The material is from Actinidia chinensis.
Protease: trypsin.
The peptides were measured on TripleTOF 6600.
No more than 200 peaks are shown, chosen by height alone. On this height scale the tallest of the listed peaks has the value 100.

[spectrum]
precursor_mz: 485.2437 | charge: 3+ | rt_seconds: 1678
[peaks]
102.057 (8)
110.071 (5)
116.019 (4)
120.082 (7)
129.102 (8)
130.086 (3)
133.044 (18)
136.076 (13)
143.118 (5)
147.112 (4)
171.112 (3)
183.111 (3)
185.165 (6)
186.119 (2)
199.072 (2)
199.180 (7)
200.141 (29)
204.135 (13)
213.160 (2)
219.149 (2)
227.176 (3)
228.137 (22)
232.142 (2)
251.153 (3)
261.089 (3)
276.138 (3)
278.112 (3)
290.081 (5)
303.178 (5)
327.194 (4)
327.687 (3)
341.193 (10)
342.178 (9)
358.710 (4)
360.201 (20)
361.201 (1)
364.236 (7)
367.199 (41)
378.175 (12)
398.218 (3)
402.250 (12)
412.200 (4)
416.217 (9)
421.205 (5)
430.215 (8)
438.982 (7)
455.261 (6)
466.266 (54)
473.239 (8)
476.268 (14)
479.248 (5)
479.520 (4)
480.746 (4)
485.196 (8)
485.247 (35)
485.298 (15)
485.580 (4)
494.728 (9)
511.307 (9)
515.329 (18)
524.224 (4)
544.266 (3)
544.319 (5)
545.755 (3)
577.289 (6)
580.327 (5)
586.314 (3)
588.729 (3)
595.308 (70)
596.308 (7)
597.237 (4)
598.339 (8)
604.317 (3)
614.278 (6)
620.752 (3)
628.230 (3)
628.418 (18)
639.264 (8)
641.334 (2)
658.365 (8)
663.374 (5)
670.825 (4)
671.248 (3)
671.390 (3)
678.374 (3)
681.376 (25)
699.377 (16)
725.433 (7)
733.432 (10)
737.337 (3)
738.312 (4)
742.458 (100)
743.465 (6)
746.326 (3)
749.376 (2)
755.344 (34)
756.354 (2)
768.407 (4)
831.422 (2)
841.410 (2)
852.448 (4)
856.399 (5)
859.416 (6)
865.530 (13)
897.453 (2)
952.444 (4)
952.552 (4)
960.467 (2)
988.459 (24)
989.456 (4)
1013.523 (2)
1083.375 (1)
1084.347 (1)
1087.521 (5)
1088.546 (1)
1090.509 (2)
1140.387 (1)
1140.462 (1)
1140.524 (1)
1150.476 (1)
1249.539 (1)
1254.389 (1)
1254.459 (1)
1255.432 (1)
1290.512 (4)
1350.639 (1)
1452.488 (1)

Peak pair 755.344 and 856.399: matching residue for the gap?
A residue mass of 101.048, that of threonine (T), matches the observed gap of 101.055.

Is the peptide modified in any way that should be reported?
Yes. On the peptide: carbamidomethylation on C7.

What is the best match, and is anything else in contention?
LIHFSTC(+57.02)EVYGK (prob. 0.99)

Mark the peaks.
m/z 147.112: y1 +K
m/z 204.135: y2 +G
m/z 367.199: y3 +Y
m/z 466.266: y4 +V
m/z 595.308: y5 +E
m/z 755.344: y6 +C(+57.02)
m/z 378.175: y6^2
m/z 856.399: y7 +T
m/z 1090.509: y9 +FS
m/z 545.755: y9^2
m/z 614.278: y10^2 +H
m/z 670.825: y11^2 +I
m/z 227.176: b2 +LI
m/z 364.236: b3 +H
m/z 511.307: b4 +F
m/z 598.339: b5 +S
m/z 699.377: b6 +T
m/z 859.416: b7 +C(+57.02)
m/z 430.215: b7^2
m/z 988.459: b8 +E
m/z 494.728: b8^2
m/z 1087.521: b9 +V
m/z 544.266: b9^2
m/z 129.102: y1-H2O
m/z 130.086: y1-NH3
m/z 577.289: y5-H2O
m/z 737.337: y6-H2O
m/z 738.312: y6-NH3
m/z 580.327: b5-H2O
m/z 681.376: b6-H2O
m/z 341.193: b6-H2O^2
m/z 841.410: b7-H2O
m/z 421.205: b7-H2O^2
m/z 199.180: a2
m/z 671.390: a6
m/z 831.422: a7
m/z 960.467: a8
m/z 479.248: precursor-H2O^3
m/z 485.247: precursor^3
m/z 251.153: int IH
m/z 290.081: int C(+57.02)E
m/z 398.218: int IHF
m/z 102.057: Imm-E
m/z 110.071: Imm-H
m/z 120.082: Imm-F
m/z 133.044: Imm-C(cam)
m/z 136.076: Imm-Y
m/z 485.580: precursor^3+i
m/z 596.308: y5+i
m/z 756.354: y6+i
m/z 989.456: b8+i

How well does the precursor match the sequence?
The mass error is +1.5 ppm, as the calculated m/z is 485.2430.

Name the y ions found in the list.
y1, y2, y3, y4, y5, y6, y7, y9, y10 and y11.